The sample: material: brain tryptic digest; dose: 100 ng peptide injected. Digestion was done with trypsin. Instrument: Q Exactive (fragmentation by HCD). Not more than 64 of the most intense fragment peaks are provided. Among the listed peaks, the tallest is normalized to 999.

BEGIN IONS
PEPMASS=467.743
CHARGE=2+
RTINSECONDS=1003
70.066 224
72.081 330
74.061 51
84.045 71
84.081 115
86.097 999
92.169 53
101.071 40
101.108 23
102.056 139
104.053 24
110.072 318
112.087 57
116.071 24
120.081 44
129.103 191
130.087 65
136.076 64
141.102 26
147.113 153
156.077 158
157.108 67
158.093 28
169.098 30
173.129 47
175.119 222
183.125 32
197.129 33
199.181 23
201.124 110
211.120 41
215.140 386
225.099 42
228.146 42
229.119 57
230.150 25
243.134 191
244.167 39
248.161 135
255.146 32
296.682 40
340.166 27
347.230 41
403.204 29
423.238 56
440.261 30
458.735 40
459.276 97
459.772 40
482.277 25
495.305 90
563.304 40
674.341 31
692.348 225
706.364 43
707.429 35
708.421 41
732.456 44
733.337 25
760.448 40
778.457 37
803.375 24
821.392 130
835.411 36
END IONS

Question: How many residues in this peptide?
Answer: 8 residues.

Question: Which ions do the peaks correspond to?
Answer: 147.113 y1+ +K | 248.161 y2+ +T | 347.230 y3+ +V | 563.304 y5+ +SE | 692.348 y6+ +E | 821.392 y7+ +E | 243.134 b2+ +LE | 129.103 y1-H2O+ | 130.087 y1-NH3+ | 230.150 y2-H2O+ | 674.341 y6-H2O+ | 803.375 y7-H2O+ | 215.140 a2+ | 458.735 precursor-H2O++ | 173.129 int(VT-CO) | 201.124 int(VT) | 229.119 int(EV) | 72.081 immonium V | 74.061 immonium T | 84.045 immonium E-H2O | 84.081 immonium K-NH3 | 86.097 immonium L/I | 101.108 immonium K | 102.056 immonium E

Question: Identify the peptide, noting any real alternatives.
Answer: LEESEVTK
P(correct): 99%